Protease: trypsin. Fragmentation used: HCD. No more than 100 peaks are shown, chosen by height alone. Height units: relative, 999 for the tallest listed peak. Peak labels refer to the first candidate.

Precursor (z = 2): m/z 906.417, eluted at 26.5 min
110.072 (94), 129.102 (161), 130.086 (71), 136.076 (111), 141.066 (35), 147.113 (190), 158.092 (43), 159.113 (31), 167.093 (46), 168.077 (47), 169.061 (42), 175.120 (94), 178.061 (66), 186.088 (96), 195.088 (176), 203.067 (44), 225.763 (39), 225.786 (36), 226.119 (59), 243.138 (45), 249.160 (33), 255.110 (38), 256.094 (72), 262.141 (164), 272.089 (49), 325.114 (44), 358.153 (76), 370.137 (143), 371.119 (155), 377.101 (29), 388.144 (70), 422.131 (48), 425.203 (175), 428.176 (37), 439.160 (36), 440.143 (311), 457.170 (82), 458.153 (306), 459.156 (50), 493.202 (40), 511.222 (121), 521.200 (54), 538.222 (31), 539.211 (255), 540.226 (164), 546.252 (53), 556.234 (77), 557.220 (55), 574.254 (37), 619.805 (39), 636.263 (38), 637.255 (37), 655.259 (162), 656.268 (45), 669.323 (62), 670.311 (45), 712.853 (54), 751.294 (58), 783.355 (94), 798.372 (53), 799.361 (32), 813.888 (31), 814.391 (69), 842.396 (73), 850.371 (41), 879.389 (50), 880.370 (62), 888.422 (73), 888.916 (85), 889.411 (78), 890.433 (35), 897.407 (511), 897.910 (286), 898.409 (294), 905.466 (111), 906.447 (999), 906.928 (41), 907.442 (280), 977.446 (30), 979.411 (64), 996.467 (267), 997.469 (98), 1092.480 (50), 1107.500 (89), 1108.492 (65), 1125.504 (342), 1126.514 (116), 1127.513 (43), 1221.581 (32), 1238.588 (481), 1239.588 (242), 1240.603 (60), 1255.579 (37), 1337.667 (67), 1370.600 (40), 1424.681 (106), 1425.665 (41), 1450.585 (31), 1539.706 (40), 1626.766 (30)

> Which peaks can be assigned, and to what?
* 129.102 = y1-H2O
* 130.086 = y1-NH3
* 136.076 = Imm-Y
* 147.113 = y1
* 158.092 = a2
* 168.077 = b2-H2O
* 169.061 = b2-NH3
* 186.088 = b2
* 203.067 = internal-SD
* 255.110 = b3-H2O
* 256.094 = b3-NH3
* 262.141 = y2
* 370.137 = b4-H2O
* 371.119 = b4-NH3
* 388.144 = b4
* 425.203 = y3
* 457.170 = b5-H2O
* 458.153 = b5-NH3
* 459.156 = b5-NH3 13C
* 540.226 = y4
* 546.252 = a6
* 556.234 = b6-H2O
* 557.220 = b6-NH3
* 574.254 = b6
* 619.805 = y10++
* 637.255 = y5-H2O
* 655.259 = y5
* 656.268 = y5 13C
* 669.323 = y11++
* 670.311 = b7-NH3
* 712.853 = y12++
* 783.355 = y6
* 798.372 = b8-H2O
* 799.361 = b8-NH3
* 813.888 = y14++
* 842.396 = y15++
* 879.389 = y7-H2O
* 880.370 = y7-NH3
* 897.407 = y7
* 898.409 = y7 13C
* 996.467 = y8
* 997.469 = y8 13C
* 1107.500 = y9-H2O
* 1125.504 = y9
* 1126.514 = y9 13C
* 1127.513 = y9 13C2
* 1221.581 = y10-NH3
* 1238.588 = y10
* 1239.588 = y10 13C
* 1255.579 = b12-NH3
* 1337.667 = y11
* 1370.600 = b13-NH3
* 1424.681 = y12
* 1539.706 = y13
* 1626.766 = y14

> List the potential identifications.
#1 QGSDSVLEVNKDDYDK (99%)

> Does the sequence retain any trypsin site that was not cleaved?
1, namely after K11.

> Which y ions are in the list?
y1, y2, y3, y4, y5, y6, y7, y8, y9, y10, y11, y12, y13, y14 and y15.

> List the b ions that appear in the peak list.
b2, b4 and b6.

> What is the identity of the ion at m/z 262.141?
Peak at m/z 262.141, assigned y2: the last 2 residues (DK), charge 1+.